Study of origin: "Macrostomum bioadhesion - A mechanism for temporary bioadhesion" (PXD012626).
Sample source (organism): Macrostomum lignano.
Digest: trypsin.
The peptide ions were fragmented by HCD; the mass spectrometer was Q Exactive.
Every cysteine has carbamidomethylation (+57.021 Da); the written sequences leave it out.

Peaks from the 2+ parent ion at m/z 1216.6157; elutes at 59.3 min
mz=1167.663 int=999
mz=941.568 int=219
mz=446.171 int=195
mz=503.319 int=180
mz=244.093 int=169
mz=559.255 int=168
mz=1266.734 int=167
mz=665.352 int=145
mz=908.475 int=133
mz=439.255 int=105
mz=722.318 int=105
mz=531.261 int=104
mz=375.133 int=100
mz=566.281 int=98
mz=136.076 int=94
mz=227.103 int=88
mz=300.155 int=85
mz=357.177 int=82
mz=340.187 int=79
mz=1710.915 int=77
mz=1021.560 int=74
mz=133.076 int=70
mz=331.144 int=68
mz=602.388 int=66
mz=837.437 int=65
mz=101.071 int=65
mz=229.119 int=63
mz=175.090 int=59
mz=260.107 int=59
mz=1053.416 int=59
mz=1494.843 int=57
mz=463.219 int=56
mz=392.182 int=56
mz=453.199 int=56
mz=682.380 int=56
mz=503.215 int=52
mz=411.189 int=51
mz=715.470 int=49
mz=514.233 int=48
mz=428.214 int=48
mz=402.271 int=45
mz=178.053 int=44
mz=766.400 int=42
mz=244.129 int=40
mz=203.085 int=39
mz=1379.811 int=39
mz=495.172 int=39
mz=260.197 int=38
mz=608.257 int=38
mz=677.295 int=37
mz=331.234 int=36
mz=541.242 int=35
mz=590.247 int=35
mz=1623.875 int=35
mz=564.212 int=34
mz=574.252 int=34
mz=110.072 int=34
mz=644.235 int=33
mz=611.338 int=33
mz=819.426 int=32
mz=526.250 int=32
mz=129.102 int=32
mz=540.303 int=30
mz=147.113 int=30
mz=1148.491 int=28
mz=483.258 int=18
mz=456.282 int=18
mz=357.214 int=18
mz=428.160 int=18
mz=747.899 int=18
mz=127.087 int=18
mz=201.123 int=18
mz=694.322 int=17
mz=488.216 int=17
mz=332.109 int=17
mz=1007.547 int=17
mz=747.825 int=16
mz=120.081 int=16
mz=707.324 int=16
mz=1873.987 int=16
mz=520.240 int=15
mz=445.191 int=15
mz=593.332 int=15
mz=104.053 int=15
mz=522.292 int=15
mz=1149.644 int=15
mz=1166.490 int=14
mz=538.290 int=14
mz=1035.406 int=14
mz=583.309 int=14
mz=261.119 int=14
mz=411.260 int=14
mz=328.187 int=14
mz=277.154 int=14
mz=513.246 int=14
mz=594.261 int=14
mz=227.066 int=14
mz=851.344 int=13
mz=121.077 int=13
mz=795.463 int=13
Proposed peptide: AMQDLYSEDLVPEPELVTAALK
Reliability: 99%
Could also be: n/a
Precursor mass error: -1.0 ppm | Explained intensity: 76% | Cleavages seen: 18 of 21
Peak identities: 101.071 [immonium Q] | 104.053 [immonium M] | 129.102 [y1-H2O] | 136.076 [immonium Y] | 147.113 [y1] | 175.090 [a2] | 201.123 [int(VT)] | 203.085 [b2] | 227.103 [int(PE)] | 229.119 [int(DL)] | 244.093 [int(QD)] | 244.129 [int(TAA)] | 260.107 [int(MQ)] | 260.197 [y2] | 277.154 [int(LY)] | 328.187 [int(DLV)] | 331.144 [b3] | 331.234 [y3] | 332.109 [int(SED)] | 340.187 [int(PEL)] | 357.177 [int(QDL)] | 357.214 [int(TAAL)] | 375.133 [int(MQD)] | 392.182 [int(DLY)] | 402.271 [y4] | 428.160 [b4-H2O] | 439.255 [int(LVPE)] | 445.191 [int(SEDL)] | 446.171 [b4] | 453.199 [int(PEPE)] | 488.216 [int(MQDL)] | 495.172 [int(YSED)] | 503.319 [y5] | 520.240 [int(QDLY)] | 531.261 [a5] | 540.303 [int(PELVT)] | 541.242 [b5-H2O] | 559.255 [b5] | 566.281 [int(PEPEL)] | 602.388 [y6] | 611.338 [int(PELVTA)] | 665.352 [int(PEPELV)] | 694.322 [a6] | 715.470 [y7] | 722.318 [b6] | 941.568 [y9] | 1035.406 [b9-H2O] | 1053.416 [b9] | 1148.491 [b10-H2O] | 1149.644 [y11-H2O] | 1167.663 [y11] | 1266.734 [y12] | 1379.811 [y13] | 1494.843 [y14] | 1623.875 [y15] | 1710.915 [y16] | 1873.987 [y17]